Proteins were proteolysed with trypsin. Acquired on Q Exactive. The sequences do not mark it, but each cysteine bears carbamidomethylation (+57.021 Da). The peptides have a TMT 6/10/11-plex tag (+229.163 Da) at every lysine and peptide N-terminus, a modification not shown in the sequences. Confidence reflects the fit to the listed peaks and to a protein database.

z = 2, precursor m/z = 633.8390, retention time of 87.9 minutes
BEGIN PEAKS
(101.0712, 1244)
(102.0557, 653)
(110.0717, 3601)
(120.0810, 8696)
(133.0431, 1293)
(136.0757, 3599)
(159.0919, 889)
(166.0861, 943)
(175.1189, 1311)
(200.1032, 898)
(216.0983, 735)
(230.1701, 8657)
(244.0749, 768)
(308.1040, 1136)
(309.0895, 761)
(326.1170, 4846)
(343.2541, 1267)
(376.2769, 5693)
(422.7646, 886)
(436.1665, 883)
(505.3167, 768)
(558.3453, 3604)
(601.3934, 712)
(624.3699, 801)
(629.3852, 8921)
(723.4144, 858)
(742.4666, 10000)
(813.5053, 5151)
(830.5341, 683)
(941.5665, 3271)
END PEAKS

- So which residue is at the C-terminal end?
  Phenylalanine, i.e. F.

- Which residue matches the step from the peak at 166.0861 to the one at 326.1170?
  The gap comes to 160.0309. The residue that fits is cysteine (C) with carbamidomethylation, residue mass 160.0306.

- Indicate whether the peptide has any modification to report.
  No.

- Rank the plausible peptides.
  LGGTALAQCF
P(correct): 99%

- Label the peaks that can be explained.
  Q immonium at 101.07 | F immonium at 120.08 | C(cam) immonium at 133.04 | y1 at 166.09 | int. AQ at 200.10 | int. GGT at 216.10 | tag ion at 230.17 | y2-H2O at 308.10 | y2 at 326.12 | b1 at 343.25 | y3-H2O at 436.17 | b4 at 558.35 | b5 at 629.39 | b6 at 742.47 | b7 at 813.51 | b8 at 941.57

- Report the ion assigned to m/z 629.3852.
  mz=629.3852; ion=b5; description=the first 5 residues (LGGTA), charge 1+

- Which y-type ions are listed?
  y1 and y2.